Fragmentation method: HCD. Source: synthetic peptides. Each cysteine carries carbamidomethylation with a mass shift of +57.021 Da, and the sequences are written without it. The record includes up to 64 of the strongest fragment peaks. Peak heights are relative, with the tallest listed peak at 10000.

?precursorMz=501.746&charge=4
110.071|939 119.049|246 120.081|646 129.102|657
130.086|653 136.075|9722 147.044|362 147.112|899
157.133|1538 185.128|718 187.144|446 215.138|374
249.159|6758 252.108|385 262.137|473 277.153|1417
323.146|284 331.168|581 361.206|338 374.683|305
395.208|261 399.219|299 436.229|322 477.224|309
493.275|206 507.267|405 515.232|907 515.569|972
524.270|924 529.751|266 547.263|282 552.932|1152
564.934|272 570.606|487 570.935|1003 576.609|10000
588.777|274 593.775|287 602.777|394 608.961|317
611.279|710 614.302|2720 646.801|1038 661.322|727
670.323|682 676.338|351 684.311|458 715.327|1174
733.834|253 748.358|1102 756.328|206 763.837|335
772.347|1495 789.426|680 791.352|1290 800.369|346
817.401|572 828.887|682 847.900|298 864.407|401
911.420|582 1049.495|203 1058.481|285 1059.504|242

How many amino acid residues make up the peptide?
It contains 16 residues.

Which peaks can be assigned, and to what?
110.071 [imm(H)] | 120.081 [imm(F)] | 129.102 [y1-H2O] | 130.086 [y1-NH3] | 136.075 [imm(Y)] | 147.112 [y1] | 157.133 [internal LA-CO] | 185.128 [internal LA] | 249.159 [a2] | 252.108 [internal NH] | 262.137 [y2] | 277.153 [b2] | 323.146 [internal NHA] | 331.168 [y5²⁺] | 361.206 [y3] | 374.683 [y6²⁺] | 436.229 [internal AINH] | 477.224 [y11³⁺] | 515.232 [y12³⁺] | 515.569 [y12³⁺+i] | 524.270 [y4] | 529.751 [y8²⁺] | 552.932 [y13³⁺] | 576.609 [y14³⁺] | 602.777 [y9-NH3²⁺] | 611.279 [y9²⁺] | 614.302 [y15³⁺] | 646.801 [y10²⁺] | 661.322 [y5] | 715.327 [y11²⁺] | 748.358 [y6] | 763.837 [y12-NH3²⁺] | 772.347 [y12²⁺] | 828.887 [y13²⁺] | 864.407 [y14²⁺] | 911.420 [y7] | 1058.481 [y8]

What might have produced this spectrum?
* YLAINHAYFYSHYVDK - firm

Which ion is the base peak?
That's y14³⁺ at m/z 576.609, in other words the last 14 residues (AINHAYFYSHYVDK), charge 3+.

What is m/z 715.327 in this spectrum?
m/z 715.327: y11²⁺, the last 11 residues (HAYFYSHYVDK), charge 2+.

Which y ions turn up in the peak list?
y1, y2, y3, y4, y5, y6, y7, y8, y9, y10, y11, y12, y13, y14 and y15.

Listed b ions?
b2.